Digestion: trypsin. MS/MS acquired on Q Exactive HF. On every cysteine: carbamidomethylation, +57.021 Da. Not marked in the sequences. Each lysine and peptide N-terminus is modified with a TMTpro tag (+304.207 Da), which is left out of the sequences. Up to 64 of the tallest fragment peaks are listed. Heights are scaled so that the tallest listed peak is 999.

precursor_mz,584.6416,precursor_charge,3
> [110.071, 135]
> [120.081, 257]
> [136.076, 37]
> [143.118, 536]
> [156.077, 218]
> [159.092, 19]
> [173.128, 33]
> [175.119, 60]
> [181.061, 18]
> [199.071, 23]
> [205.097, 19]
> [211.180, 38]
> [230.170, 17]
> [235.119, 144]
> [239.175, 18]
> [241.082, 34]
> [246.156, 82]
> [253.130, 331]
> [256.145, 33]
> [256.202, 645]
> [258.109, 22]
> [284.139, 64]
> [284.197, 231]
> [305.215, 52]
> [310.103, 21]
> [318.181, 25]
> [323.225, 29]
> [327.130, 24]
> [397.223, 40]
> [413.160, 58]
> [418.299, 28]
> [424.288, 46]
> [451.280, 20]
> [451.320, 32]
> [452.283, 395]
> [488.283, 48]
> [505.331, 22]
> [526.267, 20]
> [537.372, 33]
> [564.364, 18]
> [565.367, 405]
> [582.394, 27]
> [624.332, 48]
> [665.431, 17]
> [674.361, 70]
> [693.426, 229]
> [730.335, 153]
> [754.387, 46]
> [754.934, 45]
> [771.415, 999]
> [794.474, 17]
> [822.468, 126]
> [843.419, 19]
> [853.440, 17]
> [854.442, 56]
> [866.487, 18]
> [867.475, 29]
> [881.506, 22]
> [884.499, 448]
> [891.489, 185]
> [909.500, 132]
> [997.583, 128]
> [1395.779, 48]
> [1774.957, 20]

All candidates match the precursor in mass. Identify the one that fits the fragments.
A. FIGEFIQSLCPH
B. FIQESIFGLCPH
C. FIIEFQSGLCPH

Pick B, FIQESIFGLCPH. Matched fragment ions of the b and y series: 5 for A, 10 for B and 5 for C.

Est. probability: 99%
Assignments: immonium H 110.071 | immonium F 120.081 | y1+ 156.077 | y2-H2O+ 235.119 | y2+ 253.130 | whole tag 305.215 | int. IFG 318.181 | y3+ 413.160 | a1+ 424.288 | b1+ 452.283 | a2+ 537.372 | b2+ 565.367 | a3+ 665.431 | b3+ 693.426 | y6+ 730.335 | a4+ 794.474 | b4+ 822.468 | y7+ 843.419 | a5+ 881.506 | b5-H2O+ 891.489 | b5+ 909.500